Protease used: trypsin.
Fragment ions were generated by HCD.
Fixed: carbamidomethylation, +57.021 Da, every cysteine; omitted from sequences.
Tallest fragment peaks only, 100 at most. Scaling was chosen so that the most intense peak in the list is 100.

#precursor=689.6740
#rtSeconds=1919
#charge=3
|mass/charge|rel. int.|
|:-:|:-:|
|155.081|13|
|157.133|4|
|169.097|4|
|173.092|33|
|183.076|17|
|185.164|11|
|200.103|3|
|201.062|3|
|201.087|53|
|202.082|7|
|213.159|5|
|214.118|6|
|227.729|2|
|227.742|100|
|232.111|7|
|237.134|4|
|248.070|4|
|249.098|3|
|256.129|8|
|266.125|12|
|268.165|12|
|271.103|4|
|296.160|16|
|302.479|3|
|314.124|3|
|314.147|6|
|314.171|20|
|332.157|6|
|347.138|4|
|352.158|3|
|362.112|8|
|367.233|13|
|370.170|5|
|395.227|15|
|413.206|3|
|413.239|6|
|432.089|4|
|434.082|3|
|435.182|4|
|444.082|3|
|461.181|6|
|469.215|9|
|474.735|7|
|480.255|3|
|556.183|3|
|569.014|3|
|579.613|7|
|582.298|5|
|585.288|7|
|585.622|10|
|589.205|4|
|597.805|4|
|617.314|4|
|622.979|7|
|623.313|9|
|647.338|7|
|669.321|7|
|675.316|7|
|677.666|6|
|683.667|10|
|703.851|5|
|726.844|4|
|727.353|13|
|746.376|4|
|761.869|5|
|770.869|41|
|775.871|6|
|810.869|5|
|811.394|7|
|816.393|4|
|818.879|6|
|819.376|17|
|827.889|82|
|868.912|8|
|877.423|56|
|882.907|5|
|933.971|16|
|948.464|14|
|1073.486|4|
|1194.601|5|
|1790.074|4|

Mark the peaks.
173.092: a2; 183.076: b2-H2O; 185.164: internal IV-CO; 200.103: internal QA; 201.087: b2; 202.082: internal NS; 213.159: internal IV; 214.118: internal VN; 237.134: internal VH; 248.070: internal SC; 266.125: internal HQ; 296.160: b3-H2O; 314.147: y3-H2O; 314.171: b3; 332.157: y3; 347.138: internal SCV; 362.112: internal NSC; 395.227: b4-H2O; 413.239: b4; 461.181: internal VNSC; 469.215: y4; 474.735: y8++; 480.255: internal HQTL; 582.298: y5; 585.288: y15+++; 585.622: y15+++ isotope; 597.805: y10++; 622.979: y16+++; 623.313: y16+++ isotope; 647.338: y11++; 683.667: precursor-H2O+++; 727.353: y12++; 761.869: y13-H2O++; 770.869: y13++; 818.879: y14-H2O++; 819.376: y14-NH3++; 827.889: y14++; 868.912: y15-NH3++; 877.423: y15++; 933.971: y16++; 948.464: y8; 1194.601: y10

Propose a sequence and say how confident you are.
EAIVNSCVFVHQTLHQAN, probability 99%